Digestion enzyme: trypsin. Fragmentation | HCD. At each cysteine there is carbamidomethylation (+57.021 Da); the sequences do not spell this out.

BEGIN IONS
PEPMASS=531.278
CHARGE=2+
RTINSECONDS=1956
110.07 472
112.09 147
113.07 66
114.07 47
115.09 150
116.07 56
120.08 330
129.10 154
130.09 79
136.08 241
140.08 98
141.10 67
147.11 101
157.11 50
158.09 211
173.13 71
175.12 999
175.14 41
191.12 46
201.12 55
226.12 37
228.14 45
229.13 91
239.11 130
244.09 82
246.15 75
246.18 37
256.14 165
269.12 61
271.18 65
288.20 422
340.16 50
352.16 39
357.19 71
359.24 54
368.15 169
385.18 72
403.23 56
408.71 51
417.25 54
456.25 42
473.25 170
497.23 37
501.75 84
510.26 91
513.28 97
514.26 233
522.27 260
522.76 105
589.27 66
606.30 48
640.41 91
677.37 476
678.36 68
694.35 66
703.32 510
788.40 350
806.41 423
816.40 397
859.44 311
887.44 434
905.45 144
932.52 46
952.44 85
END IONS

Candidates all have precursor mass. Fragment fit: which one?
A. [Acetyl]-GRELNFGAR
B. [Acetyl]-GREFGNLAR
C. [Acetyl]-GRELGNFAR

B.

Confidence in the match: near certain
Peak identities: 175.12 = y1, 703.32 = b6, 677.37 = y6, 887.44 = b8, 806.41 = y7, 816.40 = b7, 788.40 = y7-H2O, 120.08 = immonium F, 859.44 = a8, 522.27 = parent-H2O++, 158.09 = y1-NH3, 473.25 = y8-NH3++, 368.15 = b3-NH3, 256.14 = b2, 112.09 = immonium R-NH3, 239.11 = b2-NH3, 522.76 = parent-NH3++, 513.28 = y5-NH3, 229.13 = y2-NH3, 246.15 = y2, 385.18 = b3, 357.19 = a3, 589.27 = b5, 359.24 = y3, 408.71 = b7++, 157.11 = y1-H2O, 228.14 = a2, 456.25 = y4-NH3, 352.16 = b6++